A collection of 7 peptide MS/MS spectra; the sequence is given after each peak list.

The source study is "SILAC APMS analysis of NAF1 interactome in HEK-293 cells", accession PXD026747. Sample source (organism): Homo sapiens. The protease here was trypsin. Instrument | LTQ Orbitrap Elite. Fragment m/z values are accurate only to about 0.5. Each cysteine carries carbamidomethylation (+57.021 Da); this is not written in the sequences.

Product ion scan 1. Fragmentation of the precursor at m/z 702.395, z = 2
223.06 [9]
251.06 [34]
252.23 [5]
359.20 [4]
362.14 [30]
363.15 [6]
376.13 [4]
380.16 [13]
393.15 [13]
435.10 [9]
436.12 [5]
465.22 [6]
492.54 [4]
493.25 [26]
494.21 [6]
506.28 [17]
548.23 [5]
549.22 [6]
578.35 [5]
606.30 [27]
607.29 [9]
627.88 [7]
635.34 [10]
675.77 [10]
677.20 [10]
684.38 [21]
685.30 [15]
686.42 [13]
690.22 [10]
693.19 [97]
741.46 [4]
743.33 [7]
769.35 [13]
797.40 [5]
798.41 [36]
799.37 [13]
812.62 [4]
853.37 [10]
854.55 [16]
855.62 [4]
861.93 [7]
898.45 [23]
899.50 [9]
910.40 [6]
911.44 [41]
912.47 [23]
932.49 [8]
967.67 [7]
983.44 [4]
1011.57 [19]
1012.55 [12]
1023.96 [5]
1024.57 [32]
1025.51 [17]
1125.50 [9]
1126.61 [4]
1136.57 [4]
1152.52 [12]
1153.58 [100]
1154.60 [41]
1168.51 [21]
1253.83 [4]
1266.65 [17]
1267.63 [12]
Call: HLEIIYEINQK[Label:2H(4)]
Est. probability: 99%
Mods: a SILAC label on K11
Formula: C64H98[2H]4N16O19
Calculated mass: 1402.7758 Da
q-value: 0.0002
Order not shown by the fragments: Q10-K11
Assigned peaks:
223.06 [9] [a2]
251.06 [34] [b2]
252.23 [5] [?]
359.20 [4] [?]
362.14 [30] [b3-18]
363.15 [6] [?]
376.13 [4] [y3-17]
380.16 [13] [b3]
393.15 [13] [y3]
435.10 [9] [?]
436.12 [5] [?]
465.22 [6] [a4]
492.54 [4] [?]
493.25 [26] [b4]
494.21 [6] [b4 isotope]
506.28 [17] [y4]
548.23 [5] [?]
549.22 [6] [?]
578.35 [5] [a5]
606.30 [27] [b5]
607.29 [9] [b5 isotope]
627.88 [7] [?]
635.34 [10] [y5]
675.77 [10] [?]
677.20 [10] [?]
684.38 [21] [?]
685.30 [15] [?]
686.42 [13] [?]
690.22 [10] [?]
693.19 [97] [p-18^2]
741.46 [4] [a6]
743.33 [7] [?]
769.35 [13] [b6]
797.40 [5] [?]
798.41 [36] [y6]
799.37 [13] [y6 isotope]
812.62 [4] [?]
853.37 [10] [?]
854.55 [16] [?]
855.62 [4] [?]
861.93 [7] [?]
898.45 [23] [b7]
899.50 [9] [b7 isotope]
910.40 [6] [?]
911.44 [41] [y7]
912.47 [23] [y7 isotope]
932.49 [8] [?]
967.67 [7] [?]
983.44 [4] [a8]
1011.57 [19] [b8]
1012.55 [12] [b8 isotope]
1023.96 [5] [?]
1024.57 [32] [y8]
1025.51 [17] [y8 isotope]
1125.50 [9] [b9]
1126.61 [4] [b9 isotope]
1136.57 [4] [y9-17]
1152.52 [12] [?]
1153.58 [100] [y9]
1154.60 [41] [y9 isotope]
1168.51 [21] [?]
1253.83 [4] [?]
1266.65 [17] [y10]
1267.63 [12] [y10 isotope]

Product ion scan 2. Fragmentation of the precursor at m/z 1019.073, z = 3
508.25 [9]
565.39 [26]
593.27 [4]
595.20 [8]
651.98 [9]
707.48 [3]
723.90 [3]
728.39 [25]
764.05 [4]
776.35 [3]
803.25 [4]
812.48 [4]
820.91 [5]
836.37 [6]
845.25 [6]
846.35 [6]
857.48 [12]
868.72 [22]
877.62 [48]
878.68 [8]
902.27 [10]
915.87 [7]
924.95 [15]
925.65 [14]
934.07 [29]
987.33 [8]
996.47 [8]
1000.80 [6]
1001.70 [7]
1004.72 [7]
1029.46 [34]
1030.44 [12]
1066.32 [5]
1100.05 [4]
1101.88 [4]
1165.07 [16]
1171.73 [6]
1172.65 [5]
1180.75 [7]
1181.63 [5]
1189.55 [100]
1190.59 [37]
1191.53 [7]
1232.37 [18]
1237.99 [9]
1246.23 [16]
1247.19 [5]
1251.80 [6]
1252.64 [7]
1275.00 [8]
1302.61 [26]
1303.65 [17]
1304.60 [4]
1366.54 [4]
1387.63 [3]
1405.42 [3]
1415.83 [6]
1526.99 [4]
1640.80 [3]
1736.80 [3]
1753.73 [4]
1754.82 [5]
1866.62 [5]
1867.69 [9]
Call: DK[Label:2H(4)]DDDGGEDDDANCNLICGDEYGPETR[Label:13C(6)]
Est. probability: 99%
Mods: a SILAC label on K2 and a heavy SILAC label on R27
Formula: C112[13C]6H173[2H]4N35O56S2
Calculated mass: 3054.1972 Da
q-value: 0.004
Order not shown by the fragments: D1-D5, G6-E8, D11-A12, G19-D20, P24-E25, T26-R27
Assigned peaks:
508.25 [9] [y4]
565.39 [26] [y5]
593.27 [4] [b5]
595.20 [8] [y10^2]
651.98 [9] [y11^2]
707.48 [3] [?]
723.90 [3] [?]
728.39 [25] [y6]
764.05 [4] [b14^2]
776.35 [3] [?]
803.25 [4] [?]
812.48 [4] [?]
820.91 [5] [b15^2]
836.37 [6] [b8]
845.25 [6] [?]
846.35 [6] [?]
857.48 [12] [y7]
868.72 [22] [b16-18^2 or b16-17^2]
877.62 [48] [b16^2]
878.68 [8] [?]
902.27 [10] [y15^2]
915.87 [7] [?]
924.95 [15] [b17-18^2]
925.65 [14] [?]
934.07 [29] [b17^2]
987.33 [8] [?]
996.47 [8] [?]
1000.80 [6] [?]
1001.70 [7] [?]
1004.72 [7] [?]
1029.46 [34] [y9]
1030.44 [12] [y9 isotope]
1066.32 [5] [b10]
1100.05 [4] [b20^2]
1101.88 [4] [?]
1165.07 [16] [?]
1171.73 [6] [?]
1172.65 [5] [?]
1180.75 [7] [?]
1181.63 [5] [?]
1189.55 [100] [y10]
1190.59 [37] [y10 isotope]
1191.53 [7] [?]
1232.37 [18] [y22^2]
1237.99 [9] [?]
1246.23 [16] [b22^2]
1247.19 [5] [?]
1251.80 [6] [?]
1252.64 [7] [?]
1275.00 [8] [?]
1302.61 [26] [y11]
1303.65 [17] [y11 isotope]
1304.60 [4] [?]
1366.54 [4] [b13]
1387.63 [3] [b25^2]
1405.42 [3] [?]
1415.83 [6] [y12]
1526.99 [4] [?]
1640.80 [3] [?]
1736.80 [3] [?]
1753.73 [4] [b16]
1754.82 [5] [b16 isotope]
1866.62 [5] [b17]
1867.69 [9] [?]

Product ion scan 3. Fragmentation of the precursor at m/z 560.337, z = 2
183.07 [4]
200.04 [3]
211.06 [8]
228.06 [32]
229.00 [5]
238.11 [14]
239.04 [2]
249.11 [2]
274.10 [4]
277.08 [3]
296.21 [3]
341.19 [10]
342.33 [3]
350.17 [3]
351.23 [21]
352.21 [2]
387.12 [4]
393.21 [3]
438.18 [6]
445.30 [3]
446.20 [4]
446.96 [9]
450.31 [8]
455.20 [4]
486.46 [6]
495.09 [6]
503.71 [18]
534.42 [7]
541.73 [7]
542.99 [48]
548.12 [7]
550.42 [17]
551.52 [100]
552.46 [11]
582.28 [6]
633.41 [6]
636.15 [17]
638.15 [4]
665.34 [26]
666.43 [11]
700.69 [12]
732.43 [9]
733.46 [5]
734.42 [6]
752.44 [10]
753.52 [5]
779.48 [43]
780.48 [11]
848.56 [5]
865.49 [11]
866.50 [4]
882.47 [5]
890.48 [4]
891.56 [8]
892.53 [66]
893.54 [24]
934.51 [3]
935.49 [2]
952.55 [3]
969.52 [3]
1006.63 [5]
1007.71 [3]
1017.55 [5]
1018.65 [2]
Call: LNLNNTVLSK[Label:2H(4)]
Est. probability: 99%
Mods: a SILAC label on K10
Formula: C48H82[2H]4N14O16
Calculated mass: 1118.6597 Da
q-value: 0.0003
Order not shown by the fragments: N5-T6
Assigned peaks:
183.07 [4] [?]
200.04 [3] [a2]
211.06 [8] [b2-17]
228.06 [32] [b2]
229.00 [5] [?]
238.11 [14] [y2]
239.04 [2] [?]
249.11 [2] [?]
274.10 [4] [?]
277.08 [3] [?]
296.21 [3] [?]
341.19 [10] [b3]
342.33 [3] [?]
350.17 [3] [?]
351.23 [21] [y3]
352.21 [2] [y3 isotope]
387.12 [4] [?]
393.21 [3] [?]
438.18 [6] [b4-17]
445.30 [3] [?]
446.20 [4] [?]
446.96 [9] [y8^2]
450.31 [8] [y4]
455.20 [4] [b4]
486.46 [6] [?]
495.09 [6] [?]
503.71 [18] [y9^2]
534.42 [7] [y5-17]
541.73 [7] [?]
542.99 [48] [?]
548.12 [7] [?]
550.42 [17] [?]
551.52 [100] [p-18^2]
552.46 [11] [?]
582.28 [6] [?]
633.41 [6] [?]
636.15 [17] [?]
638.15 [4] [?]
665.34 [26] [y6]
666.43 [11] [y6 isotope]
700.69 [12] [?]
732.43 [9] [?]
733.46 [5] [?]
734.42 [6] [?]
752.44 [10] [b7-17]
753.52 [5] [b7-17 isotope]
779.48 [43] [y7]
780.48 [11] [y7 isotope]
848.56 [5] [?]
865.49 [11] [b8-17]
866.50 [4] [b8-17 isotope]
882.47 [5] [b8]
890.48 [4] [?]
891.56 [8] [?]
892.53 [66] [y8]
893.54 [24] [y8 isotope]
934.51 [3] [?]
935.49 [2] [?]
952.55 [3] [b9-17]
969.52 [3] [b9]
1006.63 [5] [y9]
1007.71 [3] [y9 isotope]
1017.55 [5] [?]
1018.65 [2] [?]

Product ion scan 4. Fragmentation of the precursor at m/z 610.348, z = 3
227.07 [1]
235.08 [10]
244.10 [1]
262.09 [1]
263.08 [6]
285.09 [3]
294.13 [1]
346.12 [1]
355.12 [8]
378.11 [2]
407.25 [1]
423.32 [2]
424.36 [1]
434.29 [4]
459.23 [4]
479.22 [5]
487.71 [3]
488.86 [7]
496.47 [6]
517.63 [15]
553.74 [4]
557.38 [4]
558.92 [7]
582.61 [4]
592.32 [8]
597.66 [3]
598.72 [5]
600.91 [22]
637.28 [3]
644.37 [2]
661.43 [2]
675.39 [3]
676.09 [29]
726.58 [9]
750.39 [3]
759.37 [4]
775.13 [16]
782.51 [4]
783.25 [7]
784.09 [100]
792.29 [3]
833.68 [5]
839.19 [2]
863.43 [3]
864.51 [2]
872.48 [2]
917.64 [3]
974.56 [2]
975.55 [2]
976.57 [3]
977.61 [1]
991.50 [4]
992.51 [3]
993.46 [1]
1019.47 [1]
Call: YVDTPFGK[Label:2H(4)]PSDALILGK[Label:2H(4)]
Est. probability: 90%
Mods: a SILAC label on K8 and a SILAC label on K17
Formula: C85H125[2H]8N19O25
Calculated mass: 1828.0222 Da
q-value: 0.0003
Order not shown by the fragments: P5-F6, G7-K8, P9-L13, I14-K17
Assigned peaks:
227.07 [1] [?]
235.08 [10] [a2]
244.10 [1] [?]
262.09 [1] [?]
263.08 [6] [b2]
285.09 [3] [?]
294.13 [1] [?]
346.12 [1] [?]
355.12 [8] [?]
378.11 [2] [b3]
407.25 [1] [?]
423.32 [2] [?]
424.36 [1] [?]
434.29 [4] [y4]
459.23 [4] [y9^2]
479.22 [5] [b4]
487.71 [3] [?]
488.86 [7] [?]
496.47 [6] [?]
517.63 [15] [?]
553.74 [4] [y11^2]
557.38 [4] [?]
558.92 [7] [?]
582.61 [4] [?]
592.32 [8] [?]
597.66 [3] [?]
598.72 [5] [?]
600.91 [22] [?]
637.28 [3] [?]
644.37 [2] [?]
661.43 [2] [?]
675.39 [3] [?]
676.09 [29] [y13^2]
726.58 [9] [y14^2]
750.39 [3] [?]
759.37 [4] [?]
775.13 [16] [y15-18^2]
782.51 [4] [?]
783.25 [7] [?]
784.09 [100] [y15^2]
792.29 [3] [?]
833.68 [5] [y16^2]
839.19 [2] [?]
863.43 [3] [?]
864.51 [2] [?]
872.48 [2] [?]
917.64 [3] [y9]
974.56 [2] [?]
975.55 [2] [?]
976.57 [3] [?]
977.61 [1] [?]
991.50 [4] [b9-18]
992.51 [3] [?]
993.46 [1] [?]
1019.47 [1] [?]

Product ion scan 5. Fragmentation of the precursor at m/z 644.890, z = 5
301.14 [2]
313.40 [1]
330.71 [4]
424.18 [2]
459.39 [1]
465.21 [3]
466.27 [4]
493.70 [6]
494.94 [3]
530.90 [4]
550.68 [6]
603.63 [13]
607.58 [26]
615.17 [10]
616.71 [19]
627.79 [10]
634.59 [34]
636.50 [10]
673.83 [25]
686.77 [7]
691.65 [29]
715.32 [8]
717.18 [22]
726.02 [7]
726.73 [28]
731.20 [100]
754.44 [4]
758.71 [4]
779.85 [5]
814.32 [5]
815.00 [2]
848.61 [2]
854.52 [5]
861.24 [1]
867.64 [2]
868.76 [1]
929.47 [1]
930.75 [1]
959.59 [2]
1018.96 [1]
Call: DGQGTAGGHGSGGGQR[Label:13C(6)]PGGGHGSGGGQGPGDGHGSGGGK[Label:2H(4)]
Est. probability: 90%
Mods: a heavy SILAC label on R16 and a SILAC label on K39
Formula: C117[13C]6H184[2H]4N52O51
Calculated mass: 3219.4168 Da
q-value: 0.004
Order not shown by the fragments: D1-Q3, G4-H21, S23-G24, G25-Q27, P29-D31, G32-H33, G34-K39
Assigned peaks:
301.14 [2] [b3]
313.40 [1] [?]
330.71 [4] [y8^2]
424.18 [2] [?]
459.39 [1] [?]
465.21 [3] [y11^2]
466.27 [4] [y6]
493.70 [6] [y12^2]
494.94 [3] [?]
530.90 [4] [?]
550.68 [6] [?]
603.63 [13] [?]
607.58 [26] [?]
615.17 [10] [y15^2]
616.71 [19] [?]
627.79 [10] [?]
634.59 [34] [?]
636.50 [10] [?]
673.83 [25] [?]
686.77 [7] [y17^2]
691.65 [29] [?]
715.32 [8] [y18^2]
717.18 [22] [?]
726.02 [7] [?]
726.73 [28] [?]
731.20 [100] [?]
754.44 [4] [?]
758.71 [4] [?]
779.85 [5] [?]
814.32 [5] [?]
815.00 [2] [?]
848.61 [2] [?]
854.52 [5] [?]
861.24 [1] [?]
867.64 [2] [?]
868.76 [1] [?]
929.47 [1] [?]
930.75 [1] [?]
959.59 [2] [b23-18^2]
1018.96 [1] [?]

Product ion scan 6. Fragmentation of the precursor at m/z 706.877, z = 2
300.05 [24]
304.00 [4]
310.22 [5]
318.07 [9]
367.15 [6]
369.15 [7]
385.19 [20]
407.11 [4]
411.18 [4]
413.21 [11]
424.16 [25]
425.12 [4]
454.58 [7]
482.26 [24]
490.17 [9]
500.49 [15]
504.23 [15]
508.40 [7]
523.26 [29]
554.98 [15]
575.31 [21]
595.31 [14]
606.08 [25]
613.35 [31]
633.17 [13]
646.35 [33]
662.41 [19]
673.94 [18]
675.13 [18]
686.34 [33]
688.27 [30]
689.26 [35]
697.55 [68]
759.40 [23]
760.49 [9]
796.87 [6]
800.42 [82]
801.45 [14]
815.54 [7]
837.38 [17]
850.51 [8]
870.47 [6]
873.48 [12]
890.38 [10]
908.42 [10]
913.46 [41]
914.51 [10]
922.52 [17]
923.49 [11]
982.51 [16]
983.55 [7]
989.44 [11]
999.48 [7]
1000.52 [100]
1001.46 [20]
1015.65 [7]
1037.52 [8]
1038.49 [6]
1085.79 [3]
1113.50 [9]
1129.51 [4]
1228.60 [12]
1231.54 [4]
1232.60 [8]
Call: LADISINYVNER[Label:13C(6)]
Est. probability: 99%
Mods: a heavy SILAC label on R12
Formula: C55[13C]6H99N17O21
Calculated mass: 1411.7403 Da
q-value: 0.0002
Order not shown by the fragments: L1-A2
Assigned peaks:
300.05 [24] [b3]
304.00 [4] [?]
310.22 [5] [y2]
318.07 [9] [?]
367.15 [6] [?]
369.15 [7] [?]
385.19 [20] [a4]
407.11 [4] [y3-17]
411.18 [4] [?]
413.21 [11] [b4]
424.16 [25] [y3]
425.12 [4] [y3 isotope]
454.58 [7] [?]
482.26 [24] [b5-18]
490.17 [9] [?]
500.49 [15] [?]
504.23 [15] [?]
508.40 [7] [?]
523.26 [29] [y4]
554.98 [15] [?]
575.31 [21] [?]
595.31 [14] [b6-18]
606.08 [25] [?]
613.35 [31] [b6]
633.17 [13] [?]
646.35 [33] [?]
662.41 [19] [?]
673.94 [18] [?]
675.13 [18] [?]
686.34 [33] [y5]
688.27 [30] [?]
689.26 [35] [?]
697.55 [68] [p-18^2]
759.40 [23] [?]
760.49 [9] [?]
796.87 [6] [?]
800.42 [82] [y6]
801.45 [14] [y6 isotope]
815.54 [7] [?]
837.38 [17] [?]
850.51 [8] [?]
870.47 [6] [?]
873.48 [12] [b8-17]
890.38 [10] [b8]
908.42 [10] [?]
913.46 [41] [y7]
914.51 [10] [y7 isotope]
922.52 [17] [?]
923.49 [11] [?]
982.51 [16] [y8-18]
983.55 [7] [?]
989.44 [11] [b9]
999.48 [7] [?]
1000.52 [100] [y8]
1001.46 [20] [y8 isotope]
1015.65 [7] [?]
1037.52 [8] [?]
1038.49 [6] [?]
1085.79 [3] [?]
1113.50 [9] [y9]
1129.51 [4] [?]
1228.60 [12] [y10]
1231.54 [4] [?]
1232.60 [8] [b11]

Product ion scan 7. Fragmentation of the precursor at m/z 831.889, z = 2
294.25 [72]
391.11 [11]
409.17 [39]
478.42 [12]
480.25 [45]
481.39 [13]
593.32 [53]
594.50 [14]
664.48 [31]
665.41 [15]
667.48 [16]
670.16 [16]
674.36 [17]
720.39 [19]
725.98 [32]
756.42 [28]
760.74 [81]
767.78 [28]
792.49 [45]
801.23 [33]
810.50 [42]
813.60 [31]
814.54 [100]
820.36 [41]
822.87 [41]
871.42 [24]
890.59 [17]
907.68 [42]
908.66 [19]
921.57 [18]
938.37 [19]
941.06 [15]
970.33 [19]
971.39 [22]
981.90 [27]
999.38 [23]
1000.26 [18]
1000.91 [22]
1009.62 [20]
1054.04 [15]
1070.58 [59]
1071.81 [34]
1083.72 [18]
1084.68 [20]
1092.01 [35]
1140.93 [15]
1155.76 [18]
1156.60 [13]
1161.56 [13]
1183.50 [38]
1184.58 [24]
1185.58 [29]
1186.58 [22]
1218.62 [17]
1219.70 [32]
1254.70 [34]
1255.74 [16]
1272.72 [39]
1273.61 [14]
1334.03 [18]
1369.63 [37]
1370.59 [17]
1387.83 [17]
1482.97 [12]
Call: AGFDSDYDQALADIR[Label:13C(6)]
Est. probability: 99%
Mods: a heavy SILAC label on R15
Formula: C65[13C]6H105N19O27
Calculated mass: 1661.7629 Da
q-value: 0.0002
Order not shown by the fragments: A1-F3, A10-L11, I14-R15
Assigned peaks:
294.25 [72] [y2]
391.11 [11] [b4]
409.17 [39] [y3]
478.42 [12] [b5]
480.25 [45] [y4]
481.39 [13] [y4 isotope]
593.32 [53] [y5 or b6]
594.50 [14] [?]
664.48 [31] [y6]
665.41 [15] [y6 isotope]
667.48 [16] [?]
670.16 [16] [?]
674.36 [17] [?]
720.39 [19] [?]
725.98 [32] [?]
756.42 [28] [b7]
760.74 [81] [?]
767.78 [28] [?]
792.49 [45] [y7]
801.23 [33] [?]
810.50 [42] [?]
813.60 [31] [?]
814.54 [100] [?]
820.36 [41] [?]
822.87 [41] [p-18^2]
871.42 [24] [b8]
890.59 [17] [y8-17]
907.68 [42] [y8]
908.66 [19] [y8 isotope]
921.57 [18] [?]
938.37 [19] [?]
941.06 [15] [?]
970.33 [19] [?]
971.39 [22] [a9]
981.90 [27] [?]
999.38 [23] [b9]
1000.26 [18] [b9 isotope]
1000.91 [22] [?]
1009.62 [20] [?]
1054.04 [15] [?]
1070.58 [59] [y9]
1071.81 [34] [?]
1083.72 [18] [?]
1084.68 [20] [?]
1092.01 [35] [?]
1140.93 [15] [?]
1155.76 [18] [?]
1156.60 [13] [?]
1161.56 [13] [?]
1183.50 [38] [b11]
1184.58 [24] [b11 isotope]
1185.58 [29] [y10]
1186.58 [22] [y10 isotope]
1218.62 [17] [?]
1219.70 [32] [?]
1254.70 [34] [b12]
1255.74 [16] [b12 isotope]
1272.72 [39] [y11]
1273.61 [14] [y11 isotope]
1334.03 [18] [?]
1369.63 [37] [b13]
1370.59 [17] [b13 isotope]
1387.83 [17] [y12]
1482.97 [12] [?]